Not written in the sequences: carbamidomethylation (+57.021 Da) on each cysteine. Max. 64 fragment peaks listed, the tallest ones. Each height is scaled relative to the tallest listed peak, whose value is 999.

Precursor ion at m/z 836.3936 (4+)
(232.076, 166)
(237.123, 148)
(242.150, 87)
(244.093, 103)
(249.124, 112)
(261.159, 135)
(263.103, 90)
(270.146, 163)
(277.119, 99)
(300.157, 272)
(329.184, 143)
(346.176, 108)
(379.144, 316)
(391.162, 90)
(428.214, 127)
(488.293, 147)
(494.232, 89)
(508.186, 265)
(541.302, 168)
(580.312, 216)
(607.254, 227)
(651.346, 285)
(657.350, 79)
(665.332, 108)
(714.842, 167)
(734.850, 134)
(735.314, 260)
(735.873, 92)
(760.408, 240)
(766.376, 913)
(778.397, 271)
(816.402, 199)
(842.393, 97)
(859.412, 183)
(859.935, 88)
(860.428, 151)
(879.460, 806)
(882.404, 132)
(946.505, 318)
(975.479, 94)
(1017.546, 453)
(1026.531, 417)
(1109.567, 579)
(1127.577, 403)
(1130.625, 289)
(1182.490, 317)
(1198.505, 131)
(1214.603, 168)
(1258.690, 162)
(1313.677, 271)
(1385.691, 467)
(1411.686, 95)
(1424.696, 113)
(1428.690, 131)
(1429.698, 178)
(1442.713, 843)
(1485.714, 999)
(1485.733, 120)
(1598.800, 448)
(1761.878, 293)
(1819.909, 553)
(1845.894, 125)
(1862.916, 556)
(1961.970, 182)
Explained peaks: y4 at 494.232 | y5 at 665.332 | y7 at 859.412 | y13 at 1428.690 | y13++ at 714.842 | y14 at 1485.714 | y15 at 1598.800 | y16 at 1761.878 | y17 at 1862.916 | y18 at 1961.970 | y21++ at 1109.567 | b2 at 232.076 | b3 at 379.144 | b4 at 508.186 | b5 at 607.254 | b7 at 735.314 | b11 at 1182.490 | y7-NH3 at 842.393 | y13-NH3 at 1411.686 | y14-NH3++ at 734.850 | y17-NH3 at 1845.894 | int. QVT at 329.184 | int. FDQ at 391.162 | y13 M+1 at 1429.698
Peptide: CAFEVGAFDQGAQVTYLGPSGSQIGHK(carb)ESMK
ID confidence: fairly confident, 85%
Lower-ranked matches: another sequence or form - doubtful, 15%
Modifications: carbamylation on K27
Formula: C144H220N40O48S2

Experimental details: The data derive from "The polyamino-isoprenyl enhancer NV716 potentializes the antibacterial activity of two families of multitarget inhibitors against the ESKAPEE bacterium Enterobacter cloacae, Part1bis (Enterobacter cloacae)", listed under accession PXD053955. The specimen is from Enterobacter cloacae. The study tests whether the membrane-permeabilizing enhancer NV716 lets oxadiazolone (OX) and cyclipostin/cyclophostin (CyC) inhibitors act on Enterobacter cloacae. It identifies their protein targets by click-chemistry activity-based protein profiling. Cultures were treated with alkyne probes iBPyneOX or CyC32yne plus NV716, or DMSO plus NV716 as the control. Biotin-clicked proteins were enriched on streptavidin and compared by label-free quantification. Conditions of this sample: strain: ATCC 23355; material: cell lysate; extract: streptavidin enrichment of click-labelled proteins. enzyme=trypsin. MS/MS acquired on Q Exactive Plus. Charge deconvolution was applied to those fragments whose charge was readable.